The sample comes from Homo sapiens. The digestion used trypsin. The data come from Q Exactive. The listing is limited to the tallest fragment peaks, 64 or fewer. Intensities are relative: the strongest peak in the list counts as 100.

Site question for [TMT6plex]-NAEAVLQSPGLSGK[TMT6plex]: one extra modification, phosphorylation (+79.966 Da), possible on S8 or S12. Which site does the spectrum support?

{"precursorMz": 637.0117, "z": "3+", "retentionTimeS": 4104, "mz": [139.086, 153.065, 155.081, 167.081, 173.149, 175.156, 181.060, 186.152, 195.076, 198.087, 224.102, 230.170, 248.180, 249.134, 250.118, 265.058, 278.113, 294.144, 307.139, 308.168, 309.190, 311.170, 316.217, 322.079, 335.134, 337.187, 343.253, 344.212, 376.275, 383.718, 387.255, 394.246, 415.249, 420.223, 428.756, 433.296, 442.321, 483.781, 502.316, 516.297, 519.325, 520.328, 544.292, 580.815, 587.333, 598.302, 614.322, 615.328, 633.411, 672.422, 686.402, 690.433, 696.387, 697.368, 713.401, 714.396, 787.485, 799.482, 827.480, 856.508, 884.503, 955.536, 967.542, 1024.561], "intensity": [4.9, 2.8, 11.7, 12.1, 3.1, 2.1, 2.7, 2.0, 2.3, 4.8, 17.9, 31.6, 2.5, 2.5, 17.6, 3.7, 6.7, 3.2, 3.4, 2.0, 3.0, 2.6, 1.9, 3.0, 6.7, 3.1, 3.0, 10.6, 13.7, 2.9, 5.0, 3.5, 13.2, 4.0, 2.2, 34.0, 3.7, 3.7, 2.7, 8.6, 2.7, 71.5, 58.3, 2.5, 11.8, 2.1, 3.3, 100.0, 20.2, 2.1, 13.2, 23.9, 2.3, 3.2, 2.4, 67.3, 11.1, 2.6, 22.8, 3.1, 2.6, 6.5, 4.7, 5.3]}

With the modification at S8, the peptide reads [TMT6plex]-NAEAVLQS[Phospho]PGLSGK[TMT6plex]. y3+ at 520.328, y4+ at 633.411 and y5+ at 690.433 will fit S8 but will not fit S12.

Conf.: 99%
Peak identities:
615.33  b4+
520.33  y3+
714.40  b5+
544.29  b3+
433.30  y2+
230.17  tag ion
690.43  y5+
827.48  b6+
633.41  y4+
376.28  y1+
415.25  b2+
686.40  a5+
587.33  a4+
155.08  internal PG
787.49  y6+
344.21  b1+
516.30  a3+
955.54  b7+
1024.56  b8-H3PO4+
387.26  a2+
265.06  internal S[Phospho]P
394.25  y6++
697.37  b5-NH3+
856.51  y7-H3PO4+
322.08  internal S[Phospho]PG
502.32  y3-H2O+
799.48  a6+
696.39  b5-H2O+
428.76  y7-H3PO4++
598.30  b4-NH3+
672.42  y5-H2O+
316.22  a1+